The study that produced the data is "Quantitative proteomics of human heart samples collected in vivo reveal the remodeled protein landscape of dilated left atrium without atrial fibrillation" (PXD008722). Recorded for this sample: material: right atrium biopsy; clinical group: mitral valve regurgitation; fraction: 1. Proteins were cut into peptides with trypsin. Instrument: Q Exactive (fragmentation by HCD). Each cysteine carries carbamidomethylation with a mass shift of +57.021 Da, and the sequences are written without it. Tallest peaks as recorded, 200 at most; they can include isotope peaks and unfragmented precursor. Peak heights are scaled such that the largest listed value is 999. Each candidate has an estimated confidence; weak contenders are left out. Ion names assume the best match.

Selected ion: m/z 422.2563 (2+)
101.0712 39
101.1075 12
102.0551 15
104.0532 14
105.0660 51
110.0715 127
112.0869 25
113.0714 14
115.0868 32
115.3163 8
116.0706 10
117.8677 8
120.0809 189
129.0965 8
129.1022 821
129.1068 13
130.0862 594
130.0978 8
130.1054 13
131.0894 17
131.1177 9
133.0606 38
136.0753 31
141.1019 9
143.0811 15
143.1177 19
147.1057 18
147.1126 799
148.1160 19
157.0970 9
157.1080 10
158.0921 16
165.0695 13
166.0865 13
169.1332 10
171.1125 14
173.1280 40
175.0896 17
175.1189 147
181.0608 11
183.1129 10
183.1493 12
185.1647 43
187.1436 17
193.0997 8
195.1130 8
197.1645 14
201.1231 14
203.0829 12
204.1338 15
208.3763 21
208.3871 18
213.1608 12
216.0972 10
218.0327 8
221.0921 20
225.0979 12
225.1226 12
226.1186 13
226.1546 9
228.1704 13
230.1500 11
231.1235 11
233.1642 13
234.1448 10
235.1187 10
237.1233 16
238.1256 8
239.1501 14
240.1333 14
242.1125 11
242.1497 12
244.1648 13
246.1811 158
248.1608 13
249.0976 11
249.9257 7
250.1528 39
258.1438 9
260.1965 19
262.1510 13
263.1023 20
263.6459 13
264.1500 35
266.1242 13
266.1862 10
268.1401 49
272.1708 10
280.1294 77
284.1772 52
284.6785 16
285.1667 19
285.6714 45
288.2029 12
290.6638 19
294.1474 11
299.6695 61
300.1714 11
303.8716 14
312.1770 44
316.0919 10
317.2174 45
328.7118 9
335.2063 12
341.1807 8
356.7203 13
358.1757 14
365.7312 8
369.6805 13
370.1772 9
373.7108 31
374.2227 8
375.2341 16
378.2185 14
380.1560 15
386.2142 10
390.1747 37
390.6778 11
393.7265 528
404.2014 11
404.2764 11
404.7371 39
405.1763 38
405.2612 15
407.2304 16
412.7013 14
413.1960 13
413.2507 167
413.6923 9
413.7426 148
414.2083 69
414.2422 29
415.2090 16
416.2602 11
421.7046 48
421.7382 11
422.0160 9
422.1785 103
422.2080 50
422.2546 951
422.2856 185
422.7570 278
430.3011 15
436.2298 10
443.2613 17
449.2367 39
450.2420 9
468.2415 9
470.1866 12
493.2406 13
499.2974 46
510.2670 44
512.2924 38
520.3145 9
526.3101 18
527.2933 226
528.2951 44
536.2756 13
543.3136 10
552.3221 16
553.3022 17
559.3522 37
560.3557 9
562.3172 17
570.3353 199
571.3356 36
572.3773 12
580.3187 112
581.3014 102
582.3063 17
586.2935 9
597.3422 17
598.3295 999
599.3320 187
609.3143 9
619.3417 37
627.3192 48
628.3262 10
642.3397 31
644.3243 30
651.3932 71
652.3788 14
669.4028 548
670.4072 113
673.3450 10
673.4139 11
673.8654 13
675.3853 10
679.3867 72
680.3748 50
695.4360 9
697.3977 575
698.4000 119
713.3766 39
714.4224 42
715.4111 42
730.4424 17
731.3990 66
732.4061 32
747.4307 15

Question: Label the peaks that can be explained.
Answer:
  101.0712 a1
  101.1075 immonium K
  102.0551 immonium E
  112.0869 immonium R-17
  129.1022 y1-18
  130.0862 y1-17
  131.0894 y1-17 13C
  143.1177 internal AV-28
  147.1126 y1
  148.1160 y1 13C
  171.1125 internal AV
  228.1704 y2-18
  246.1811 y2
  264.1500 b4(2+)
  268.1401 b2-17
  285.1667 b2
  290.6638 b5-18(2+)
  299.6695 b5(2+)
  300.1714 b5(2+) 13C
  317.2174 y3
  386.2142 a3
  413.2507 parent-18(2+)
  413.7426 parent-17(2+)
  414.2083 b3
  414.2422 parent-17(2+) 13C
  415.2090 b3 13C
  422.2546 parent(2+)
  422.7570 parent(2+) 13C
  430.3011 y4
  499.2974 a4
  510.2670 b4-17
  527.2933 b4
  528.2951 b4 13C
  570.3353 a5
  571.3356 a5 13C
  580.3187 b5-18
  581.3014 b5-17
  582.3063 b5-17 13C
  598.3295 b5
  599.3320 b5 13C
  669.4028 a6
  670.4072 a6 13C
  679.3867 b6-18
  680.3748 b6-17
  697.3977 b6
  698.4000 b6 13C

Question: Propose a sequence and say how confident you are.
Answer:
1. QRELAVK, very high

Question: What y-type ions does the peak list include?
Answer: y1, y2, y3 and y4.

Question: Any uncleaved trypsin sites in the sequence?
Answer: Yes, 1; the enzyme did not cut after R2.

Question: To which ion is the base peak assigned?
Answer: For m/z 598.3295, the assignment is b5: the first 5 residues (QRELA), charge 1+.